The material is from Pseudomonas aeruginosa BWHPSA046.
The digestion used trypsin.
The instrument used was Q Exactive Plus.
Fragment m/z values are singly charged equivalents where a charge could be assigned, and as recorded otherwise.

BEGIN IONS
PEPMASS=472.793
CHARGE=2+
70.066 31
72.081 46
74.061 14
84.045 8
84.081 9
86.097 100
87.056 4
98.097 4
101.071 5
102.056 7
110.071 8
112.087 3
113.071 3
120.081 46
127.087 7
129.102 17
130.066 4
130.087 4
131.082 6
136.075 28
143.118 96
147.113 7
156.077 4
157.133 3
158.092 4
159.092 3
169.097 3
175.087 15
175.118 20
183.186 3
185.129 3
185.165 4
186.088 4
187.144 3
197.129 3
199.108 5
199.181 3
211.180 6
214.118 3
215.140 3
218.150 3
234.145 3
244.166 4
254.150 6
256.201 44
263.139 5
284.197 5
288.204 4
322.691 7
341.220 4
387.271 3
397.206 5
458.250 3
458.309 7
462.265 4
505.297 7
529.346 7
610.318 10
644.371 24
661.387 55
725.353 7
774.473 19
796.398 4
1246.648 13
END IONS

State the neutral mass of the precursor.
It comes to 943.571 Da, via (m/z − 1.00728) × 2.

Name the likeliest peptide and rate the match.
[Carbamidomethyl]-LLGVSSLAK (confidence 85%)

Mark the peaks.
ion	m/z
imm(V)	72.081
imm(K-NH3)	84.081
imm(L/I)	86.097
y1-H2O	129.102
y1-NH3	130.087
a1	143.118
y1	147.113
internal-LA-CO	157.133
internal-LA	185.129
y2	218.150
a2	256.201
b2	284.197
b3	341.220
y5	505.297
y7	661.387
y8	774.473

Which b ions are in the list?
b2 and b3.

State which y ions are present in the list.
y1, y2, y5, y7 and y8.

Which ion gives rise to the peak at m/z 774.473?
At m/z 774.473: y8, corresponding to the last 8 residues (LGVSSLAK), charge 1+.

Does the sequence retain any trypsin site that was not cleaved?
Zero.